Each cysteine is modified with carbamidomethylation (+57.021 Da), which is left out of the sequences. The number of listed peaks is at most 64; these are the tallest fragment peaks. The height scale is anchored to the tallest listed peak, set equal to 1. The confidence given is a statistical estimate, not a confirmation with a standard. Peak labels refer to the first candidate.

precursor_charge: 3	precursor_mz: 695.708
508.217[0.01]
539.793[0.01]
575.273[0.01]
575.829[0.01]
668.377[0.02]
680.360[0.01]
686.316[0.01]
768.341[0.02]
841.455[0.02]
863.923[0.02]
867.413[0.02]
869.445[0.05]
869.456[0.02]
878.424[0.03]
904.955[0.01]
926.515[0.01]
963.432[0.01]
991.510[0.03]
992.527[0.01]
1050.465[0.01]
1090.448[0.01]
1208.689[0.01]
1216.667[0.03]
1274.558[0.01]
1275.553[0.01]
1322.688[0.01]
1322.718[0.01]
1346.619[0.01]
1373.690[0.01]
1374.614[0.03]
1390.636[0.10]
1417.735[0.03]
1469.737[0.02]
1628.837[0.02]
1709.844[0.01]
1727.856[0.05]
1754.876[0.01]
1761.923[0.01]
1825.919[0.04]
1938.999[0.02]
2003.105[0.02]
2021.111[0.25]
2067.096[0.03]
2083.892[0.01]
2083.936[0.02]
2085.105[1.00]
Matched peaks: y8 878.42, y9 991.51, y11 1216.67, y13 1417.74, b6 668.38, b8 869.45, b12 1322.72, b13 1469.74, b16++ 863.92, b17 1825.92, b18 1939.00, b17-CH4SO 1761.92, b17-NH3++ 904.96, a8 841.46, parent 2085.11
Candidate: ATIRPESNPKLDM(+15.99)AADVIK (prob. 90%)
Modifications: oxidation on M13
Calculated monoisotopic mass: 2084.0936 Da
Bonds covered: 9 of 18
Order not shown by the fragments: A1-E6, S7-N8, P9-K10, A14-D16

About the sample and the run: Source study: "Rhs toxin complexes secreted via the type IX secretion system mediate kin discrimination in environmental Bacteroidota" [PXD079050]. The sample under study is from Chryseobacterium nematophagum. The proteins underwent trypsin digestion. Data acquired on timsTOF HT.